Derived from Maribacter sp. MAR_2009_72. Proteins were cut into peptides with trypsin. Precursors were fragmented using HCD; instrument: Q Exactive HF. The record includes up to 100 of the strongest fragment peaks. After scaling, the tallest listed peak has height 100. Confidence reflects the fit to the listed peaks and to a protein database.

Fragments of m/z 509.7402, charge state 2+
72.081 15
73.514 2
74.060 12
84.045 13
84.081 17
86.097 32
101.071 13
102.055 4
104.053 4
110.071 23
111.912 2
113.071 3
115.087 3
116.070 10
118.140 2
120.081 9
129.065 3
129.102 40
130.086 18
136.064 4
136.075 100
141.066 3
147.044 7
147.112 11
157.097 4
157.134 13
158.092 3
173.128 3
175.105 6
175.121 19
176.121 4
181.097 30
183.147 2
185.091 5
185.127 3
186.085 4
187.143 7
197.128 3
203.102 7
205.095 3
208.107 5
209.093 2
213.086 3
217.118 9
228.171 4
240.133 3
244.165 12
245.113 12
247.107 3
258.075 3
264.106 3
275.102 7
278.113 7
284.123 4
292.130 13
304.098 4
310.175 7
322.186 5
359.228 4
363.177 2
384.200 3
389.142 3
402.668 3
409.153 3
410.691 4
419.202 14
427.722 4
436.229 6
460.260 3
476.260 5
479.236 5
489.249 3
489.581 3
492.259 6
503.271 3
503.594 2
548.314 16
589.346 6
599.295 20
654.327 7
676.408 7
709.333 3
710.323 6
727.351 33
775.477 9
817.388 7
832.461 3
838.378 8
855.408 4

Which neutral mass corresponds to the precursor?
The calculation (m/z − 1.00728) × 2 returns 1017.466 Da.

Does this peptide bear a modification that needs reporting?
No modification to report.

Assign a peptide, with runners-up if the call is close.
#1 YQQYNFR, 0.99

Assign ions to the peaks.
175.121: y1, 322.186: y2, 436.229: y3, 599.295: y4, 727.351: y5, 855.408: y6, 292.130: b2, 158.092: y1-17, 419.202: y3-17, 710.323: y5-17, 838.378: y6-17, 275.102: b2-17, 84.045: imm Q-17, 101.071: imm Q, 120.081: imm F, 136.075: imm Y